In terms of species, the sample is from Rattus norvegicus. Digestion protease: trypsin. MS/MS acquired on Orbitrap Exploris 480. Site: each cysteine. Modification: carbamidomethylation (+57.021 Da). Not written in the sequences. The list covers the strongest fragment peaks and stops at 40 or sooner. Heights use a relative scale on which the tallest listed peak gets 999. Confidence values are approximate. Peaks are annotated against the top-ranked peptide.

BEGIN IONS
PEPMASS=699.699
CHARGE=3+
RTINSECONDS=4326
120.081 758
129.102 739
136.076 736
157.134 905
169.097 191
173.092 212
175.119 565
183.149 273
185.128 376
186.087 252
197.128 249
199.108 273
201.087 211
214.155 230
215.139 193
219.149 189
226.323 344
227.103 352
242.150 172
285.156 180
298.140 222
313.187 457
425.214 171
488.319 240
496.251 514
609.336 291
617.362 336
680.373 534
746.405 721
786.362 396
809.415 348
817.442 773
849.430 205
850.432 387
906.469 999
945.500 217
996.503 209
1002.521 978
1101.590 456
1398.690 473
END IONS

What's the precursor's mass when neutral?
Mass (neutral) 2096.075 Da, computed as (m/z − 1.00728) × 3.

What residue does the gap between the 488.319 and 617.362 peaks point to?
The gap is 129.043, which matches glutamate (E), residue mass 129.043.

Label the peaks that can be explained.
173.092: b2, 175.119: y1, 285.156: VGQ internal, 488.319: y4, 617.362: y5, 746.405: y6, 786.362: b8, 817.442: y7, 945.500: y8, 996.503: b10, 1002.521: y9, 1101.590: y10

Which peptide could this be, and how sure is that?
ATVGQAEEPIVGQAEETVLR - 99%
Looks chimeric with: AIQINPAFADAHSNLASIHKDSGNIPEAIASYR (5+, m/z 699.16): 185.128: b2, 313.187: b3, 425.214: y3, 496.251: y4, 609.336: y5, 680.373: y6, 809.415: y7, 906.469: y8